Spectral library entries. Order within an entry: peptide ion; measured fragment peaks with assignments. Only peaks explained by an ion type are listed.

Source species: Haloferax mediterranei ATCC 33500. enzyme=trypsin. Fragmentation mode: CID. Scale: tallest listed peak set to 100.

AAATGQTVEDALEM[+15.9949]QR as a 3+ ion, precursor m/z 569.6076
72.079|100 <V immonium>
86.095|71 <L/I immonium>
102.055|11 <E immonium>
115.086|18 <a(2)>
143.081|40 <b(2)>
173.128|8 <internal TV-28>
175.117|11 <y(1)>
186.086|5 <internal GQ>
201.124|7 <internal TV>
214.119|24 <b(3)>
227.064|5 <internal ED-18>
245.075|13 <internal ED>
300.153|8 <internal DAL>
303.177|7 <y(2)>
315.164|5 <b(4)>
346.671|10 <y(5)^2+>
450.211|23 <y(3)>
562.219|7 <y(4)-17>
579.255|44 <y(4)>
583.280|8 <b(7)-18>
601.299|13 <b(7)>
628.339|8 <y(5)-64>
675.310|5 <y(5)-17>
682.353|5 <b(8)-18>
692.344|30 <y(5)>
699.379|5 <y(6)-64>
700.355|5 <b(8)>
763.374|10 <y(6)>
812.373|7 <b(9)-17>
878.399|8 <y(7)>
926.425|5 <b(10)-18>
944.438|12 <b(10)>
1007.445|10 <y(8)>
1015.454|7 <b(11)>
How sure: confident

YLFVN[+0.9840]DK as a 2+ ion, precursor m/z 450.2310
86.096|19 <L/I immonium>
120.081|26 <F immonium>
130.085|9 <y(1)-17>
249.159|83 <a(2)>
262.141|27 <y(2)>
277.152|40 <b(2)>
377.167|21 <y(3)>
424.219|7 <b(3)>
441.708|14 <precursor-17^2+>
476.233|19 <y(4)>
623.304|100 <y(5)>
638.325|5 <b(5)>
736.392|2 <y(6)>
How sure: fairly confident